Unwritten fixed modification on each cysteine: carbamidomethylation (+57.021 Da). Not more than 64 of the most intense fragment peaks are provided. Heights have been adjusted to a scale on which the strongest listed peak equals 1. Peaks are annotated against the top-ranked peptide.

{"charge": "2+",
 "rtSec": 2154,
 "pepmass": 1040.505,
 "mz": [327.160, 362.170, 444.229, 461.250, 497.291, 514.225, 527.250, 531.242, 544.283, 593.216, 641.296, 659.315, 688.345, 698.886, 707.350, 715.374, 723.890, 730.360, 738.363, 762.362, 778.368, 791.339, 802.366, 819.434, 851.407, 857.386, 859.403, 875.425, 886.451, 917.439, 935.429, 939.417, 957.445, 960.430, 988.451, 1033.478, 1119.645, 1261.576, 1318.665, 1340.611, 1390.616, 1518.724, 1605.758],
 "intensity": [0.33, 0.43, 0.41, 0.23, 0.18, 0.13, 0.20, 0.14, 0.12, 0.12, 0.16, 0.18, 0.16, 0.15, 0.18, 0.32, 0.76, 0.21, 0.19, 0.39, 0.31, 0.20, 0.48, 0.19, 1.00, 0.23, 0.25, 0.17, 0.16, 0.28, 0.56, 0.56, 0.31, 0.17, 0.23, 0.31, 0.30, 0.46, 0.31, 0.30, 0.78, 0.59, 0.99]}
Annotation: b3 at 362.17 | b5-H2O at 544.28 | y7 at 791.34 | b7 at 819.43 | y15-NH3++ at 851.41 | y16++ at 917.44 | y9 at 1033.48 | y11 at 1261.58 | y12 at 1390.62 | y13 at 1518.72 | y14 at 1605.76
Assignment: FVDISKEDLELGDEDEVK
Confidence: good
Molecular formula: C90H142N20O36
Monoisotopic mass: 2078.9896 Da
Matched intensity: 38%
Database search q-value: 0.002
Measured neutral mass: 2078.995 Da

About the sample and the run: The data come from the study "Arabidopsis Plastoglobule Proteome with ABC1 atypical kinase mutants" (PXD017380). The analysed material came from Arabidopsis thaliana. The sample: strain: Col-0; time: 2.5 weeks growth; medium: soil, 16 hour photoperiod. The digestion used trypsin. The experiment used Q Exactive as its mass spectrometer.